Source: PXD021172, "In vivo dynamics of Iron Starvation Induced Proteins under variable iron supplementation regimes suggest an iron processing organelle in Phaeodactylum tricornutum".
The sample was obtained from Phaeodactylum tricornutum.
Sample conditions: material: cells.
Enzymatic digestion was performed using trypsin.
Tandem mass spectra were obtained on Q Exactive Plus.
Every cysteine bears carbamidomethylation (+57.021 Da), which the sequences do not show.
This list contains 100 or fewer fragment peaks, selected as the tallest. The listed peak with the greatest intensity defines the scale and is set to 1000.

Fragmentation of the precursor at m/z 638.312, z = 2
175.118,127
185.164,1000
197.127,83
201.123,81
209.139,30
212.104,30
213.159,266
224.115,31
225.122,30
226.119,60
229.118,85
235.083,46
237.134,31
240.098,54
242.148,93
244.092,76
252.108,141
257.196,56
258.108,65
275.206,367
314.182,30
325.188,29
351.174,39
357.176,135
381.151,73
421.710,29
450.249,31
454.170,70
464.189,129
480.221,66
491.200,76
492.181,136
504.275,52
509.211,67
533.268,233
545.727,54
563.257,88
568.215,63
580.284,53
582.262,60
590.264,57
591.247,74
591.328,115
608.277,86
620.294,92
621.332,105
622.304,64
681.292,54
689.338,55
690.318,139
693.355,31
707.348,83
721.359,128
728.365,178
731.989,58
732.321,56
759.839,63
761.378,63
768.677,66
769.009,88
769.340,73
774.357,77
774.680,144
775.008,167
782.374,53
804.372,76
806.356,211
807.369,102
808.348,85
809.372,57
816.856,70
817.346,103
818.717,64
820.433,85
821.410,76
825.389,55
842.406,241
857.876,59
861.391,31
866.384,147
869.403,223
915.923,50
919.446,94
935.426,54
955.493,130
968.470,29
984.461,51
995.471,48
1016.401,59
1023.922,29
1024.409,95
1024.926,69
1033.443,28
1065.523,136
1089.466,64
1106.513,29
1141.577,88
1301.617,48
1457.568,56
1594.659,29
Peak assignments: 175.118: y1 +R | 533.268: y5 | 620.294: y6 +S | 806.356: y8 +DA | 919.446: y9 +L | 229.118: b2 +LD | 357.176: b3 +Q | 201.123: a2
Sequences that fit:
#1 LDQLDASSAEAR, probability 0.90
Mods: none | Share of listed intensity explained: 11% | Backbone bonds with an ion: 6 of 11 | Order not shown by the fragments: L1-D2, D5-A6, S8-A11